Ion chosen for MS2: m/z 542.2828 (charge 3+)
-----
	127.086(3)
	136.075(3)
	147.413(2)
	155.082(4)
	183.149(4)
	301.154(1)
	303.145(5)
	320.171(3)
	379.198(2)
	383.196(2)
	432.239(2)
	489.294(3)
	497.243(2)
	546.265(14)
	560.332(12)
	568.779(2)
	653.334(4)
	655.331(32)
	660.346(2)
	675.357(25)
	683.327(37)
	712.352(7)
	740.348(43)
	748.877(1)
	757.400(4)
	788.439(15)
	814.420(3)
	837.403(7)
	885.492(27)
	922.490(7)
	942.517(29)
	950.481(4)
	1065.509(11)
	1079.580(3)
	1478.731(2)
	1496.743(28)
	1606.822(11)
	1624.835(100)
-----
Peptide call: YRPEHGPLDAWRK
Conf.: almost certain, 99%
Modified residues: none | Elemental formula: C74H109N23O19 | Theoretical neutral mass: 1623.8270 Da | Bonds covered: 9 of 12 | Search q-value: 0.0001 | Observed mass: 1623.827 Da
Annotation: 489.294 (y3), 560.332 (y4), 675.357 (y5), 788.439 (y6), 885.492 (y7), 942.517 (y8), 1079.580 (y9), 653.334 (y11 2+), 320.171 (b2), 546.265 (b4), 683.327 (b5), 740.348 (b6), 837.403 (b7), 950.481 (b8), 1065.509 (b9), 568.779 (b10 2+), 1478.731 (b12), 303.145 (b2-NH3), 655.331 (a5), 712.352 (a6), 922.490 (a8), 1624.835 (precursor), 127.086 (int(GP-CO)), 155.082 (int(GP)), 383.196 (int(GPLD)), 136.075 (imm(Y))

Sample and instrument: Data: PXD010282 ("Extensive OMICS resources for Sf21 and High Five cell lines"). Organisms in this study: Spodoptera frugiperda and Trichoplusia ni. Recorded for this sample: strain: High Five; material: cells; extract: tryptic peptides, high pH reversed-phase prefractionated; method: MaxQuant Andromeda peak list, HCD FTMS. Cleavage enzyme: trypsin. Fragments with a clear isotope pattern were recalculated as singly charged ions.